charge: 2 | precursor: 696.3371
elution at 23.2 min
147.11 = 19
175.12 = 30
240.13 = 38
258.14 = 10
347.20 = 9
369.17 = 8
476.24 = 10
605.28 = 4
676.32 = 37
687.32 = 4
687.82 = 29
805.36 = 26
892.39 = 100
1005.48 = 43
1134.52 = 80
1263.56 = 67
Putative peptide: KQ(+0.98)ELSEAEQ(+0.98)ATR
Confidence: near certain, 98%
Next best: -
Formula: C56H94N16O25; Mass error: +1.5 ppm; Bond coverage: 10 of 11; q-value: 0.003; Protein match: Complement C3 (C3, P01024); Stretches of unproven order: A10-T11
What each peak is:
y1 175.12
y3 347.20
y4 476.24
y5 605.28
y6 676.32
y7 805.36
y8 892.39
y9 1005.48
y10 1134.52
y11 1263.56
b2 258.14
b2-H2O 240.13
b3-H2O 369.17
precursor-H2O²⁺ 687.32
precursor-NH3²⁺ 687.82

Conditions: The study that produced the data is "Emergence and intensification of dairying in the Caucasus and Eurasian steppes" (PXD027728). The sample was prepared from Homo sapiens. The proteins had been digested by trypsin. Source instrument: Q Exactive.